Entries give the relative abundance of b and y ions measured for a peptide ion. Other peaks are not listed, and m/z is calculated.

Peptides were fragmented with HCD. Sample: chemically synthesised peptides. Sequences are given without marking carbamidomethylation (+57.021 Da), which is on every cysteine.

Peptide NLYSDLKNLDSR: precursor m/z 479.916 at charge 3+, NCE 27
- pk 228.134 12.0 [b2+]
- pk 262.151 38.0 [y2+]
- pk 366.704 3.0 [y6++]
- pk 377.178 7.0 [y3+]
- pk 391.198 5.0 [b3+]
- pk 423.246 17.0 [y7++]
- pk 480.759 8.0 [y8++]
- pk 490.262 4.0 [y4+]
- pk 524.275 36.0 [y9++]
- pk 604.305 21.0 [y5+]
- pk 605.807 100.0 [y10++]
- pk 662.349 9.0 [y11++]
- pk 732.400 8.0 [y6+]
- pk 845.484 3.0 [y7+]
- pk 960.511 3.0 [y8+]

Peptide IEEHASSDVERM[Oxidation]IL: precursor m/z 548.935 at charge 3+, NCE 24
- pk 132.102 45.0 [y1+]
- pk 243.134 9.0 [b2+]
- pk 245.186 8.0 [y2+]
- pk 290.640 2.0 [b5++]
- pk 334.156 4.0 [b6++]
- pk 339.186 2.0 [y5++]
- pk 377.672 2.0 [b7++]
- pk 388.720 7.0 [y6++]
- pk 392.221 2.0 [y3+]
- pk 435.185 27.0 [b8++]
- pk 484.720 6.0 [b9++]
- pk 509.235 4.0 [b4+]
- pk 548.323 20.0 [y4+]
- pk 580.273 6.0 [b5+]
- pk 627.291 7.0 [b11++]
- pk 637.314 2.0 [y11++]
- pk 667.305 4.0 [b6+]
- pk 677.365 38.0 [y5+]
- pk 700.809 99.0 [b12++]
- pk 754.337 2.0 [b7+]
- pk 757.351 100.0 [b13++]
- pk 766.357 19.0 [y13++]
- pk 776.433 9.0 [y6+]
- pk 869.364 28.0 [b8+]
- pk 891.460 2.0 [y7+]
- pk 968.432 5.0 [b9+]
- pk 978.492 2.0 [y8+]
- pk 1065.525 1.0 [y9+]

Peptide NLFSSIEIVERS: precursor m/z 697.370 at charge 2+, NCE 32
- pk 228.134 44.0 [b2+]
- pk 262.151 9.0 [y2+]
- pk 375.203 38.0 [b3+]
- pk 391.194 10.0 [y3+]
- pk 462.235 3.0 [b4+]
- pk 490.262 18.0 [y4+]
- pk 603.346 23.0 [y5+]
- pk 732.389 47.0 [y6+]
- pk 845.473 24.0 [y7+]
- pk 932.505 40.0 [y8+]
- pk 1019.537 99.0 [y9+]
- pk 1166.605 100.0 [y10+]

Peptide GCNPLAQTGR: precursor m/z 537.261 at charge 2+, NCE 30
- pk 175.119 3.0 [y1+]
- pk 218.059 37.0 [b2+]
- pk 232.140 6.0 [y2+]
- pk 332.102 8.0 [b3+]
- pk 333.188 10.0 [y3+]
- pk 371.714 28.0 [y7++]
- pk 428.735 12.0 [y8++]
- pk 429.155 3.0 [b4+]
- pk 461.247 16.0 [y4+]
- pk 532.284 38.0 [y5+]
- pk 542.239 1.0 [b5+]
- pk 613.276 2.0 [b6+]
- pk 645.368 13.0 [y6+]
- pk 742.421 100.0 [y7+]
- pk 856.464 41.0 [y8+]

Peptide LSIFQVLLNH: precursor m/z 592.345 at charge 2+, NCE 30
- pk 156.077 25.0 [y1+]
- pk 201.123 60.0 [b2+]
- pk 270.120 41.0 [y2+]
- pk 314.207 18.0 [b3+]
- pk 362.211 8.0 [y6++]
- pk 383.204 46.0 [y3+]
- pk 435.745 10.0 [y7++]
- pk 496.288 51.0 [y4+]
- pk 595.356 58.0 [y5+]
- pk 688.403 16.0 [b6+]
- pk 723.415 44.0 [y6+]
- pk 870.483 100.0 [y7+]
- pk 983.567 15.0 [y8+]
- pk 1070.599 26.0 [y9+]

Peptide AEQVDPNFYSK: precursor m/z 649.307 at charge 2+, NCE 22
- pk 147.113 4.0 [y1+]
- pk 201.087 44.0 [b2+]
- pk 234.145 15.0 [y2+]
- pk 329.146 94.0 [b3+]
- pk 378.190 8.0 [y6++]
- pk 397.208 20.0 [y3+]
- pk 428.214 37.0 [b4+]
- pk 435.703 4.0 [y7++]
- pk 543.241 33.0 [b5+]
- pk 549.267 83.0 [y9++]
- pk 613.788 7.0 [y10++]
- pk 640.294 14.0 [b6+]
- pk 658.320 3.0 [y5+]
- pk 754.337 1.0 [b7+]
- pk 755.372 96.0 [y6+]
- pk 870.399 100.0 [y7+]
- pk 901.405 6.0 [b8+]
- pk 969.468 70.0 [y8+]
- pk 1064.468 4.0 [b9+]
- pk 1097.526 25.0 [y9+]
- pk 1151.500 2.0 [b10+]

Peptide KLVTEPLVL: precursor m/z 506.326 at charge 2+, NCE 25
- pk 132.102 31.0 [y1+]
- pk 231.170 24.0 [y2+]
- pk 334.703 8.0 [b6++]
- pk 341.255 3.0 [b3+]
- pk 391.245 9.0 [b7++]
- pk 440.779 11.0 [b8++]
- pk 441.307 6.0 [y4+]
- pk 442.302 2.0 [b4+]
- pk 571.345 12.0 [b5+]
- pk 668.398 8.0 [b6+]
- pk 781.482 100.0 [b7+]
- pk 880.550 55.0 [b8+]

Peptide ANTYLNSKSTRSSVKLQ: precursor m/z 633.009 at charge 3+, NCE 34
- pk 147.076 100.0 [y1+]
- pk 186.087 64.0 [b2+]
- pk 260.160 40.0 [y2+]
- pk 287.135 36.0 [b3+]
- pk 388.255 17.0 [y3+]
- pk 450.198 3.0 [b4+]
- pk 503.288 10.0 [y9++]
- pk 567.336 7.0 [y10++]
- pk 610.852 26.0 [y11++]
- pk 667.873 54.0 [y12++]
- pk 724.415 72.0 [y13++]
- pk 805.947 36.0 [y14++]
- pk 819.434 16.0 [b15++]
- pk 856.471 23.0 [y15++]
- pk 875.976 7.0 [b16++]
- pk 1005.569 26.0 [y9+]
- pk 1133.664 6.0 [y10+]
- pk 1220.696 8.0 [y11+]
- pk 1334.739 9.0 [y12+]